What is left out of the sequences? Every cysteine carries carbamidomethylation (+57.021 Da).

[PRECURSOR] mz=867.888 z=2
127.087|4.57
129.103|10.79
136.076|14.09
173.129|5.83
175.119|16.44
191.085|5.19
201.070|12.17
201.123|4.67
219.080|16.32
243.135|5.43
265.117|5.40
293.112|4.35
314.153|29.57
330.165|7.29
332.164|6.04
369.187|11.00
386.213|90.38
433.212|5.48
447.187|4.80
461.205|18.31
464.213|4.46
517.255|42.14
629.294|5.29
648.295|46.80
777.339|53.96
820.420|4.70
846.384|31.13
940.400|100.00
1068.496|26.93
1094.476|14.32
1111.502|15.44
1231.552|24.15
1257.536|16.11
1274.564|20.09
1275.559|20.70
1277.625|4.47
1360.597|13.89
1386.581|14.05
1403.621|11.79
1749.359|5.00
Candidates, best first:
#1 MSIEYK(+43.01)YEMMPNR	0.99
PTMs: carbamylation on K6 | Formula: C74H115N19O23S3 | Matched intensity: 80% | Bond coverage: 10 of 12 | Source protein: NF-kappa-B-repressing factor (NKRF, O15226) | Residues: 362-374 | Species: Homo sapiens | Observed mass: 1733.761 Da | Order not shown by the fragments: M1-S2, P11-N12
Fragment assignments: [(940.400, "y7"), (386.213, "y3"), (777.339, "y6"), (648.295, "y5"), (517.255, "y4"), (314.153, "b3-H2O"), (1275.559, "y9 iso1"), (1274.564, "y9"), (461.205, "b4"), (175.119, "y1"), (219.080, "b2"), (1257.536, "y9-NH3"), (1111.502, "y8"), (1094.476, "y8-NH3"), (136.076, "Imm-Y"), (1386.581, "y10-NH3"), (201.070, "b2-H2O"), (369.187, "y3-NH3"), (330.165, "int. SIE"), (332.164, "b3"), (173.129, "int. SI-CO"), (433.212, "a4"), (243.135, "int. IE"), (265.117, "int. EY-CO"), (191.085, "a2"), (201.123, "int. SI"), (464.213, "int. EYK(+43.01)"), (293.112, "int. EY")]

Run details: The origin of the sample is Homo sapiens. Sample conditions: strain: LoVo. Digest: trypsin. The method of fragmentation was HCD.